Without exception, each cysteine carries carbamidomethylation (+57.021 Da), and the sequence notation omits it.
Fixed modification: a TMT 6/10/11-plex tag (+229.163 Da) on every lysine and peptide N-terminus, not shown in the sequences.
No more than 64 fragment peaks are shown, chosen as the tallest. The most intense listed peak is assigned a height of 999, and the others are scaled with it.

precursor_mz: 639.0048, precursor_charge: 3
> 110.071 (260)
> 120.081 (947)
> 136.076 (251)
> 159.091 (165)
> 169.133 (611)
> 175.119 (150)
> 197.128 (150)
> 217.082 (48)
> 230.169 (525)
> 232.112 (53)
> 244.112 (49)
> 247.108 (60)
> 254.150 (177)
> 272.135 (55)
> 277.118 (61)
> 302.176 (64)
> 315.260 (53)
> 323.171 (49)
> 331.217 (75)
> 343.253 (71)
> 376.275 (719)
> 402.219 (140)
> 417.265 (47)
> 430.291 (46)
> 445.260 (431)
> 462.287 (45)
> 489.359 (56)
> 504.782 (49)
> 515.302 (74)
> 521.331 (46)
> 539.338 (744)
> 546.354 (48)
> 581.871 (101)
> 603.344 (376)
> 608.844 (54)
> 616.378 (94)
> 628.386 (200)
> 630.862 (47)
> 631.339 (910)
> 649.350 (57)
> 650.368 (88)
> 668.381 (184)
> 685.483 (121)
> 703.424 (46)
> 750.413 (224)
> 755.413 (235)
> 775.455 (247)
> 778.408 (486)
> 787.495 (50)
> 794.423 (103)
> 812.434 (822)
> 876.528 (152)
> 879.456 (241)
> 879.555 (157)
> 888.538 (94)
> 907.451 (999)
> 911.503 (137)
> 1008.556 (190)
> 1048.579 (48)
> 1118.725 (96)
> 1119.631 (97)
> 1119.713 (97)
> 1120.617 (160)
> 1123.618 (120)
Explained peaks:
120.081  imm. F
136.076  imm. Y
159.091  imm. W
169.133  internal-PV-CO
197.128  internal-PV
217.082  internal-SE
230.169  tag ion
254.150  internal-PVG
277.118  internal-FE
331.217  b1
376.275  y1
417.265  a2
445.260  b2
504.782  y7 2+
521.331  y2-H2O
539.338  y2
603.344  a3
631.339  b3
650.368  y3-H2O
668.381  y3
750.413  a4
755.413  y4
778.408  b4
794.423  y5-H2O
812.434  y5
879.456  a5
907.451  b5
911.503  y6
1008.556  y7
Sequence: TNWFEPVGSEYK (confidence 99%)
Modified residues: only the fixed ones; Formula: C84[13C]8H133N17[15N]2O25; Calculated monoisotopic mass: 1913.9929 Da; Intensity explained: 75%; Bond coverage: 11 of 11; Species: Mus musculus; Precursor neutral mass: 1913.993 Da

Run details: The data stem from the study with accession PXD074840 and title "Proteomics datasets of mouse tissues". The sample was obtained from Mus musculus. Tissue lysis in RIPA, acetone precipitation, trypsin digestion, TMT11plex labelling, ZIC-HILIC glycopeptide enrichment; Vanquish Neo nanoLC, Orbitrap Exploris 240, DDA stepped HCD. Experimental condition: strain: C57BL/6N; sex: male and female mixed in TMT set. The digesting enzyme was trypsin. Spectra from Orbitrap Exploris 240, fragmentation method HCD.